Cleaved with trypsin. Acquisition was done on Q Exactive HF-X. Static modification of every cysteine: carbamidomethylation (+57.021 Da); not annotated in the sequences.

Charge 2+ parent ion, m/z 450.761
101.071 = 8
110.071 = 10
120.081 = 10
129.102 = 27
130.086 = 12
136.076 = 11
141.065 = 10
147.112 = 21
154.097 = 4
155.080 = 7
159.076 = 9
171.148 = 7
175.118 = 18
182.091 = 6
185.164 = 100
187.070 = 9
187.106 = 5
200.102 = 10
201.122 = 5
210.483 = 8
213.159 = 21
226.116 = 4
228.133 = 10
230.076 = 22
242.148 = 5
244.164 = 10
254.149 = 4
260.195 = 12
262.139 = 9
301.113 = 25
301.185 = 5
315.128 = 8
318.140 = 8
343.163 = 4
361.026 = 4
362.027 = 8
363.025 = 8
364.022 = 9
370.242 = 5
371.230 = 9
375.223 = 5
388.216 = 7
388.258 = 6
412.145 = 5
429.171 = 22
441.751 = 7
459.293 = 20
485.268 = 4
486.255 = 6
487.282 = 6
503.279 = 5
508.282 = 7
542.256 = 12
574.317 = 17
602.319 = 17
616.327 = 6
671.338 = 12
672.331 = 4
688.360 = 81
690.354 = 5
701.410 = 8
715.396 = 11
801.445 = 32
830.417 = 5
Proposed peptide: VLNDAQLK (very strong)
Modified residues: none | Observed mass: 899.507 Da | Stretches of unproven order: none
Peak annotations: 185.164 -> a2, 688.360 -> y6, 801.445 -> y7, 129.102 -> y1-H2O, 301.113 -> NDA internal, 429.171 -> NDAQ internal, 230.076 -> ND internal, 147.112 -> y1, 213.159 -> b2, 459.293 -> y4, 574.317 -> y5, 671.338 -> y6-NH3, 130.086 -> y1-NH3, 260.195 -> y2, 228.133 -> LN internal, 200.102 -> AQ internal, 187.070 -> DA internal, 159.076 -> DA-CO internal, 371.230 -> y3-NH3, 101.071 -> imm Q, 315.128 -> DAQ internal, 441.751 -> precursor-H2O^2, 388.258 -> y3, 370.242 -> y3-H2O, 242.148 -> QL internal, 343.163 -> LND internal